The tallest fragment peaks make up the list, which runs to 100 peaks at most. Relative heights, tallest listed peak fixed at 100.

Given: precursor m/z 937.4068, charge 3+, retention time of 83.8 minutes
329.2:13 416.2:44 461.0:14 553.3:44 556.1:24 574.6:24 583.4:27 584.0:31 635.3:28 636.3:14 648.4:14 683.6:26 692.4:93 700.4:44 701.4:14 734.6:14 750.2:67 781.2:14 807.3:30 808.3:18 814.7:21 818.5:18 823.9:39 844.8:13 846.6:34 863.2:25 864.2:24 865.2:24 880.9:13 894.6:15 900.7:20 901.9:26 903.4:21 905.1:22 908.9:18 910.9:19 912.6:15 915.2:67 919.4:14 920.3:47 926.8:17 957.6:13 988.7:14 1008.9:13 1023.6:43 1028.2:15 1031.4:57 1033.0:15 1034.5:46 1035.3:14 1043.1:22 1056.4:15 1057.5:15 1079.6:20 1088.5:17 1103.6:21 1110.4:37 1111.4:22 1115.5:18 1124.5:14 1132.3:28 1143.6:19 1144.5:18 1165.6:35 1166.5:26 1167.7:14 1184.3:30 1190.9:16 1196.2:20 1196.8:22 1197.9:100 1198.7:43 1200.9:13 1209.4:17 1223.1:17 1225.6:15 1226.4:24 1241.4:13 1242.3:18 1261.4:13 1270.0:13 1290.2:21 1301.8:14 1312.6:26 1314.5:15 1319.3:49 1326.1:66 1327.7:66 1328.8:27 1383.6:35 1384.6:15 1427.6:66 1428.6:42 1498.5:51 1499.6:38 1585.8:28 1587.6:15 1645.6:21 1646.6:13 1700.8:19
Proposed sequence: (+304.21)-NSEDGLNMFDGTDSC(+57.02)YFHSGPR (firm)
Modified residues: a TMTpro tag on the N-terminus and carbamidomethylation on C15
Monoisotopic mass: 2809.2033 Da
Mass error: -1.7 ppm
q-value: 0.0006
Precursor neutral mass: 2809.199 Da
Order not shown by the fragments: S2-E3, G11-T12, P21-R22
Fragment matches: 329.2 y3, 416.2 y4, 553.3 y5, 635.3 b3, 636.3 b3+i, 692.4 y12²⁺, 700.4 y6, 701.4 y6+i, 750.2 y13²⁺ or b4, 807.3 b5, 808.3 b5+i, 863.2 y7, 894.6 b14²⁺, 903.4 b6-NH3, 920.3 b6, 1023.6 y8, 1031.4 y18²⁺, 1034.5 b7, 1088.5 y19²⁺, 1110.4 y9, 1111.4 y9+i, 1165.6 b8, 1166.5 b8+i, 1196.8 y21²⁺, 1197.9 b18²⁺, 1225.6 y10, 1241.4 b19²⁺, 1270.0 b20²⁺, 1312.6 b9, 1383.6 y12, 1384.6 y12+i, 1427.6 b10, 1428.6 b10+i, 1498.5 y13, 1499.6 y13+i, 1585.8 b12, 1645.6 y14, 1646.6 y14+i, 1700.8 b13

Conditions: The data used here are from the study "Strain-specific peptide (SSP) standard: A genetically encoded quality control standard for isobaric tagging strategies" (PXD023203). The sample was obtained from Mus musculus. The sample: material: liver; mixed channels: liver from 8 mouse strains (129S1/SvImJ, A/J, C57BL/6J, CAST/EiJ, NOD/ShiLtJ, NZO/HlLtJ, PWK/PhJ, WSB/EiJ). Enzyme: trypsin. MS2 spectra: CID, acquired on Orbitrap Eclipse. The fragment scans are low resolution (about ±0.5 m/z).